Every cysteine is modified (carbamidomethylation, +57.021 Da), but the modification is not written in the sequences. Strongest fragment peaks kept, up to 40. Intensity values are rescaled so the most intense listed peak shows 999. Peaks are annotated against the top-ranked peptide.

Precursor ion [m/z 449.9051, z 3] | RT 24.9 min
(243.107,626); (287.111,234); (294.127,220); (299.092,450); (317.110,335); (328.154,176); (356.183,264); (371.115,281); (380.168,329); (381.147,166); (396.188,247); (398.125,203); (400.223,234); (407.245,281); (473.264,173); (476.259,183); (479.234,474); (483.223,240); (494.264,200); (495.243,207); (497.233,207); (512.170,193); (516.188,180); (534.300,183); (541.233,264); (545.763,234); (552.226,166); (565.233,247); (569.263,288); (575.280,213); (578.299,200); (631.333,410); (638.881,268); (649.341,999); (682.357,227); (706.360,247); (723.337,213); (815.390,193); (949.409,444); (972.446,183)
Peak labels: y2 at 243.107; y3 at 380.168; y4 at 479.234; y5 at 578.299; y6 at 649.341; y9^2 at 483.223; y6-H2O at 631.333; internal DNS at 317.110
First choice: IVAVDNSAVVHHS
How sure: very strong
Modifications: none
Explained intensity: 33%
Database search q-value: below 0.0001
Species: Flavobacterium johnsoniae
Neutral mass: 1346.693 Da
Order taken from the database: I1-V4, D5-S7, H12-S13

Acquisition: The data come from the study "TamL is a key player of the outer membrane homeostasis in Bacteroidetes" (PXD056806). Organism: Flavobacterium johnsoniae. Conditions of this sample: medium: CYE medium. Proteins were subjected to digestion with trypsin. Acquisition instrument: timsTOF Pro.